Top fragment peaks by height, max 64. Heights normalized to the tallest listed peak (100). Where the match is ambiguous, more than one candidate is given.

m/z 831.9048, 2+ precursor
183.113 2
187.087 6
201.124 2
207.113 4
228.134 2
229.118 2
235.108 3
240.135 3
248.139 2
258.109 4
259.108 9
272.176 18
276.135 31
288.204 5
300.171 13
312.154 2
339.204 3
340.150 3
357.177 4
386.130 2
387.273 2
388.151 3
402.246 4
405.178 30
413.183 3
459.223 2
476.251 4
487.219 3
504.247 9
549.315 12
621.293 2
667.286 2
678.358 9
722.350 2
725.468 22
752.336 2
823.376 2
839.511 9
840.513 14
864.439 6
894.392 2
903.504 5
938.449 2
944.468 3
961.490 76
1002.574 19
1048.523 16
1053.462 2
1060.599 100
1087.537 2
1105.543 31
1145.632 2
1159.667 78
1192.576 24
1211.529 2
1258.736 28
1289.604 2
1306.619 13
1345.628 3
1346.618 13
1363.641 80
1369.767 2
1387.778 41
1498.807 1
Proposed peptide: LWGNSGSPWEFNLR, high
Modified residues: none
Elemental formula: C77H107N21O21
Theoretical neutral mass: 1661.7950 Da
Mass error: +0.0 ppm
Explained intensity: 43%
Cleavages seen: 11 of 13
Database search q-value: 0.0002
Organism: Saccharomyces cerevisiae
Order not fixed by the main ion series: L1-W2, L13-R14
Identified fragments:
183.113 2 ?
187.087 6 ?
201.124 2 ?
207.113 4 ?
228.134 2 internal NL
229.118 2 ?
235.108 3 ?
240.135 3 ?
248.139 2 ?
258.109 4 ?
259.108 9 ?
272.176 18 a2
276.135 31 ?
288.204 5 y2
300.171 13 b2
312.154 2 ?
339.204 3 ?
340.150 3 ?
357.177 4 ?
386.130 2 ?
387.273 2 ?
388.151 3 ?
402.246 4 y3
405.178 30 ?
413.183 3 internal PWE
459.223 2 ?
476.251 4 ?
487.219 3 ?
504.247 9 internal EFNL
549.315 12 y4
621.293 2 ?
667.286 2 ?
678.358 9 y5
722.350 2 ?
725.468 22 ?
752.336 2 ?
823.376 2 ?
839.511 9 ?
840.513 14 ?
864.439 6 y6
894.392 2 ?
903.504 5 ?
938.449 2 ?
944.468 3 y7-NH3
961.490 76 y7
1002.574 19 ?
1048.523 16 y8
1053.462 2 ?
1060.599 100 ?
1087.537 2 y9-H2O
1105.543 31 y9
1145.632 2 ?
1159.667 78 ?
1192.576 24 y10
1211.529 2 ?
1258.736 28 ?
1289.604 2 y11-NH3
1306.619 13 y11
1345.628 3 y12-H2O
1346.618 13 y12-NH3
1363.641 80 y12
1369.767 2 ?
1387.778 41 ?
1498.807 1 ?

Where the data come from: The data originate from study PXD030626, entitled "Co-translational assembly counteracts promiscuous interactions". Organism(s): Saccharomyces cerevisiae. Sample details: material: affinity pull-down eluate. Digestion was done with trypsin. Instrument: Orbitrap Fusion Lumos. Fragment m/z values are singly charged equivalents where a charge could be assigned, and as recorded otherwise.